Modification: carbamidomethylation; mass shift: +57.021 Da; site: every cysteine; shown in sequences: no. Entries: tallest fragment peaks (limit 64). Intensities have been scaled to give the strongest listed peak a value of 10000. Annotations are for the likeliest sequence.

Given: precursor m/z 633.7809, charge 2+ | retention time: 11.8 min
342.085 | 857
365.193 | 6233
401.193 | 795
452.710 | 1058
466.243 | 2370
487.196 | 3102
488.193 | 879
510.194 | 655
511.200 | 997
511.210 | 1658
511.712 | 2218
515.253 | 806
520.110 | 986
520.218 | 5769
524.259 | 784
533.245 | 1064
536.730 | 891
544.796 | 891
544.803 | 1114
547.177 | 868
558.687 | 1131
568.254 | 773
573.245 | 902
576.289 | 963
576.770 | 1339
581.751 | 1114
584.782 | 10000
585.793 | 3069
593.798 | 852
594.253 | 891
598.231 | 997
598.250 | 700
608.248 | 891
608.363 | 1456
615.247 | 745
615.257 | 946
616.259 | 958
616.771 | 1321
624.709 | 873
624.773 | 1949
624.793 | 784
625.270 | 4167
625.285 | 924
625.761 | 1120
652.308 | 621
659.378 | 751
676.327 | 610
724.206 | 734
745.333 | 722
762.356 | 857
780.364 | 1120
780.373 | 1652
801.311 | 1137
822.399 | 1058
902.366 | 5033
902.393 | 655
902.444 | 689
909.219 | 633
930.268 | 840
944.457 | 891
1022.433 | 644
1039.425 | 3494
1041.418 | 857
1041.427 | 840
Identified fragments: {"y3 +PY(ph)K": 487.196, "y4 +Q": 615.257, "y6 +GE": 801.311, "y7 +T": 902.366, "y8 +H": 1039.425, "y8++": 520.218, "b3 +NIH": 365.193, "b4 +T": 466.243, "b6 +GE": 652.308, "b7 +Q": 780.364, "y4-NH3": 598.231, "y8-H2O++": 511.210, "b7-H2O": 762.356, "precursor-H2O++": 624.773, "precursor-NH3++": 625.270}
Call: NIHTGEQPY(ph)K
Posterior probability: 0.99
Alternatives: none in contention
Mods: phosphorylation on Y9
Theoretical neutral mass: 1265.5442 Da
Cleavages seen: 5 of 9
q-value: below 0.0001
Protein: Zinc finger protein 675 (ZNF675, Q8TD23)
Organism: Homo sapiens
Neutral mass: 1265.547 Da
Order not shown by the fragments: N1-I2, G5-E6, P8-K10

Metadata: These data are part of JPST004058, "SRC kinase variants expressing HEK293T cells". Biological source: Homo sapiens. Sample conditions: strain: HEK293T; material: cell lysate; extract: TiO2 phosphopeptide enrichment. The proteins were cleaved with trypsin.